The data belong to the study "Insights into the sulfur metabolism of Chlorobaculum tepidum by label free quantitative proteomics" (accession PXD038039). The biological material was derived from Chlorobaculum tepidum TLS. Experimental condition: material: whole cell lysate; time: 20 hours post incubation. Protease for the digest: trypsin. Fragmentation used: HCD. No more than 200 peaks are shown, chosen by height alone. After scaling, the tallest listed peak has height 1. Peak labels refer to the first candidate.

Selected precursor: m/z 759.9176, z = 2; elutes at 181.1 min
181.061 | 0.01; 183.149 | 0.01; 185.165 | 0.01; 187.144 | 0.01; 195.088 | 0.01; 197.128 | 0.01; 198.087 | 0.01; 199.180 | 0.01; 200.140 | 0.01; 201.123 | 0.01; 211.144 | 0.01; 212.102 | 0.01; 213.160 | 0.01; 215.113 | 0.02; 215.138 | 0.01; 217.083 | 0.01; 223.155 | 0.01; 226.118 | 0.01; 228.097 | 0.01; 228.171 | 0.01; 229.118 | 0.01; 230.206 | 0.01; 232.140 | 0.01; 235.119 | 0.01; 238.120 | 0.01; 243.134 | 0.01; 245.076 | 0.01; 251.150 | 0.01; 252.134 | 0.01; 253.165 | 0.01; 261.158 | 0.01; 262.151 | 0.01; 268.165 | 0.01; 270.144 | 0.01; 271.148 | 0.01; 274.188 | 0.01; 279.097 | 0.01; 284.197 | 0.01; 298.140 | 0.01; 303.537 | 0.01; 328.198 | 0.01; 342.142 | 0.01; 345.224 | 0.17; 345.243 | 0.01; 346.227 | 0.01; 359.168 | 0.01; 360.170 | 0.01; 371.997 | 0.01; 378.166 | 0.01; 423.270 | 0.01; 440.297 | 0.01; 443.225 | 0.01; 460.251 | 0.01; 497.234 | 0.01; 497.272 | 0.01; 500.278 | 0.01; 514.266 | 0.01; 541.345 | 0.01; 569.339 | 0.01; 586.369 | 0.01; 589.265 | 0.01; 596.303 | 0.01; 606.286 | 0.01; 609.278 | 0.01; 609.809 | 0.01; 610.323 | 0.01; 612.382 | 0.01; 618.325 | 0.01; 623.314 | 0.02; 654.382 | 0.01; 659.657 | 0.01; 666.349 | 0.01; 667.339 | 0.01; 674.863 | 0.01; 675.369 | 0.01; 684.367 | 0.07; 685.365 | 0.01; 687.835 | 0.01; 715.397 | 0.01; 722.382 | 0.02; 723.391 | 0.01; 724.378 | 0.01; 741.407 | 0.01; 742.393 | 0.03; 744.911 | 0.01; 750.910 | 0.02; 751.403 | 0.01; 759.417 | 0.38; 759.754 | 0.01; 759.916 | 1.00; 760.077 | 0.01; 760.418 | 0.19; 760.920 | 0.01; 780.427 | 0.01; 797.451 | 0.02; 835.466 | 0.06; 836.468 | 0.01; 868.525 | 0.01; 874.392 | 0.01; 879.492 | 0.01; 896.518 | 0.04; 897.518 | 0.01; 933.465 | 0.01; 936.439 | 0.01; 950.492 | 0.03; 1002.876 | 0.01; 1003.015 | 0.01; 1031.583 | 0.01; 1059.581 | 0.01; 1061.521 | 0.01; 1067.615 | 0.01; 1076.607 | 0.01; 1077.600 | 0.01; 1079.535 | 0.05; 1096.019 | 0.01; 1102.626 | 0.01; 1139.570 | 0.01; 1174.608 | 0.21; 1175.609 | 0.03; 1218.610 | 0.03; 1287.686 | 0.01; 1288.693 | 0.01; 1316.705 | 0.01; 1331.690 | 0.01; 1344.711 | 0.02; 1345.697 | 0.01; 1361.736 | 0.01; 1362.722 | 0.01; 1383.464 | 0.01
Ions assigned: 232.140 y2 +GR, 345.224 y3 +L, 460.251 y4 +D, 623.314 y5 +Y, 722.382 y6 +V, 835.466 y7 +L, 950.492 y8 +D, 1079.535 y9 +E, 618.325 y10(2+) +R, 674.863 y11(2+) +I, 284.197 b3 +GII, 440.297 b4 +R, 569.339 b5 +E, 684.367 b6 +D, 797.451 b7 +L, 896.518 b8 +V, 1059.581 b9 +Y, 1174.608 b10 +D, 1287.686 b11 +L, 1344.711 b12 +G, 215.113 y2-NH3, 328.198 y3-NH3, 443.225 y4-NH3, 606.286 y5-NH3, 933.465 y8-NH3, 1061.521 y9-H2O, 1218.610 y10-NH3, 609.809 y10-NH3(2+), 1331.690 y11-NH3, 423.270 b4-NH3, 666.349 b6-H2O, 667.339 b6-NH3, 780.427 b7-NH3, 879.492 b8-NH3, 541.345 a5, 868.525 a8, 1031.583 a9, 750.910 precursor-H2O(2+), 751.403 precursor-NH3(2+), 759.916 precursor(2+), 185.165 int(LV-CO), 201.123 int(DL-CO), 213.160 int(LV), 217.083 int(ED-CO), 229.118 int(DL), 245.076 int(ED), 279.097 int(YD), 378.166 int(VYD), 346.227 y3 M+1, 675.369 y11(2+) M+1, 685.365 b6 M+1, 723.391 y6 M+1, 760.418 precursor(2+) M+1, 760.920 precursor(2+) M+2, 836.468 y7 M+1, 897.518 b8 M+1, 1175.609 b10 M+1, 1288.693 b11 M+1
Potential peptides: {"GIIREDLVYDLGR": 0.99}
PTMs: none
Theoretical neutral mass: 1517.8202 Da
Matched intensity: 76%
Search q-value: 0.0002
Neutral mass: 1517.821 Da
Peptide ends: one end was not made by the enzyme
Residues whose order the peaks leave open: G1-I2